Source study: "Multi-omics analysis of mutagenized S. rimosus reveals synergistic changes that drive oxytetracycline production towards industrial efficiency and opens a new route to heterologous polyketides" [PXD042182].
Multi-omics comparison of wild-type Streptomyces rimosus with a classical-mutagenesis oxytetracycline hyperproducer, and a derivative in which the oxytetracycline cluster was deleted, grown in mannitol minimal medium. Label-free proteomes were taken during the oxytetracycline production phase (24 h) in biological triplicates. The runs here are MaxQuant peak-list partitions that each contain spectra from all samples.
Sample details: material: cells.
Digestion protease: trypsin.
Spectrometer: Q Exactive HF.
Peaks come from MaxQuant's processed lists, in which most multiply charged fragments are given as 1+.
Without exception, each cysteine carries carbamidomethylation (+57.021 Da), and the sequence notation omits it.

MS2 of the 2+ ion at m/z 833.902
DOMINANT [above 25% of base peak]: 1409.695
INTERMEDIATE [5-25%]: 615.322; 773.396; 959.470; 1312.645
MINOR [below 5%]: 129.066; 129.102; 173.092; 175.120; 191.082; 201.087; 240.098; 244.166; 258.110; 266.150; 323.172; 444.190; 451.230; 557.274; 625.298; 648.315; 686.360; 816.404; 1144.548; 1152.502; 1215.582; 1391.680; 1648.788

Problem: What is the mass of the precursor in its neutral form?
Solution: Neutral mass = 2 × (m/z − 1.00728) = 1665.789 Da.

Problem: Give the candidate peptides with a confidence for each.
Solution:
1. EQPPAGQWSAPAGGTGR, probability 99%

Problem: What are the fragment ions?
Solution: 129.066 -> internal AG, 175.120 -> y1, 240.098 -> b2-H2O, 258.110 -> b2, 266.150 -> internal PPA, 323.172 -> internal QPP, 451.230 -> internal PPAGQ, 615.322 -> y7, 648.315 -> y14-NH3 2+, 686.360 -> y8, 773.396 -> y9, 959.470 -> y10, 1144.548 -> y12, 1215.582 -> y13, 1312.645 -> y14, 1391.680 -> y15-H2O, 1409.695 -> y15

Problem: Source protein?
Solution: DUF7847 domain-containing protein (SRIMR7_25175, A0ABY3Z552), residues 72 to 88.

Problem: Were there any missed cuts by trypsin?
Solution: Missed cleavages: none.

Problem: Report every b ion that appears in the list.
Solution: b2.